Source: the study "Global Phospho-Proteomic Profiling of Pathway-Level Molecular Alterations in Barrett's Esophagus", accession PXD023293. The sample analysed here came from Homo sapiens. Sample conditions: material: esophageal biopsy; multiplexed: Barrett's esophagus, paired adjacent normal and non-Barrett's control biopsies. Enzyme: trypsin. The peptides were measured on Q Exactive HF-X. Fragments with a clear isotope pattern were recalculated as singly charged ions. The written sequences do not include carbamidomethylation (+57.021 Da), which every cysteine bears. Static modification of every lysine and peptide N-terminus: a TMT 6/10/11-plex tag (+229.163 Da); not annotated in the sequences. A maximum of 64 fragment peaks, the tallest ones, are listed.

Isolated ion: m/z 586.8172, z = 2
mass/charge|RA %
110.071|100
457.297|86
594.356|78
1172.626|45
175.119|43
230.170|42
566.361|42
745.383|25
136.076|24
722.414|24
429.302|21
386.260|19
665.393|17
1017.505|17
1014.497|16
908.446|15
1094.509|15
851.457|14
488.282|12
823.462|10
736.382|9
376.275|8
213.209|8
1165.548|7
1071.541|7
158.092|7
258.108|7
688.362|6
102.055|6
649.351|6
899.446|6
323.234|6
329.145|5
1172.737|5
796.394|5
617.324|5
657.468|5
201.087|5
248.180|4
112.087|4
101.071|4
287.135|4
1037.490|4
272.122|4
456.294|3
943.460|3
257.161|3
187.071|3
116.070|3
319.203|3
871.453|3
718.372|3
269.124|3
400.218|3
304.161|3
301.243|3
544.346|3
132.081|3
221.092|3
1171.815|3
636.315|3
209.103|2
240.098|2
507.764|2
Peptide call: FSGQSYVR
Assignment confidence: 90%
Other possibilities: none
Molecular formula: C50[13C]4H82N13[15N]O15
Calculated mass: 1171.6189 Da
Error: +0.8 ppm
Intensity explained: 24%
Cleavages seen: 5 of 7
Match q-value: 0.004
Source protein: Protocadherin Fat 2 (FAT2, Q9NYQ8)
Precursor neutral mass: 1171.620 Da
Residues whose order the peaks leave open: S2-Q4
Explained peaks: prec 1172.626, y1 175.119, whole tag 230.170, Y immonium 136.076, b5 736.382, y1-NH3 158.092, b4 649.351, b6 899.446, y7 796.394, R-NH3 immonium 112.087, Q immonium 101.071, y2-NH3 257.161, a6 871.453, b5-H2O 718.372